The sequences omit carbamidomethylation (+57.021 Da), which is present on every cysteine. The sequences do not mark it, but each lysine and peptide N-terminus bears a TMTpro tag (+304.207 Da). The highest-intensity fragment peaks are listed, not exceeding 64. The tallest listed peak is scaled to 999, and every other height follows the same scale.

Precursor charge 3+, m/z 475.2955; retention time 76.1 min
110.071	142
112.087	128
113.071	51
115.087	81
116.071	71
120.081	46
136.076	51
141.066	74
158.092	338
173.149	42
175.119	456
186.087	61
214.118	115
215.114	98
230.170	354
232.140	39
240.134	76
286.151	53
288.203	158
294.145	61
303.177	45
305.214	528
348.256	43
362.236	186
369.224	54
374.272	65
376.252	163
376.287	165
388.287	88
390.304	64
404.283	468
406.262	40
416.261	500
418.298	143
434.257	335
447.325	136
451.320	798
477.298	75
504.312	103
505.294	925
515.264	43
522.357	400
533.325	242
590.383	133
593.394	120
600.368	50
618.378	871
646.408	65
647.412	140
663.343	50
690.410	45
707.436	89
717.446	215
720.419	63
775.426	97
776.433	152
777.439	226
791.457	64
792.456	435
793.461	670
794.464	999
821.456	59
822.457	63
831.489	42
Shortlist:
- EAIVNAAK - almost certain, 99%
Mods: only the fixed ones | Precursor mass error: -3.1 ppm | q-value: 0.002 | Source protein: Copine-5 (CPNE5, Q9HCH3) | Protein positions: 473-480 | Protein's organism: Homo sapiens | Precursor neutral mass: 1422.865 Da | Order taken from the database: none
Annotated peaks:
| m/z | ion |
|---|---|
| 305.21 | intact tag |
| 406.26 | a1 |
| 434.26 | b1 |
| 451.32 | y1 |
| 477.30 | a2 |
| 505.29 | b2 |
| 522.36 | y2 |
| 590.38 | a3 |
| 593.39 | y3 |
| 600.37 | b3-H2O |
| 618.38 | b3 |
| 690.41 | y4-NH3 |
| 707.44 | y4 |
| 717.45 | b4 |
| 831.49 | b5 |

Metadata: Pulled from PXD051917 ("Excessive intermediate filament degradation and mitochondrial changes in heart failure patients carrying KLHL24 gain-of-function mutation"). Taxon: Homo sapiens. Digestion: trypsin. How were the spectra acquired? On Orbitrap Exploris 480, using HCD.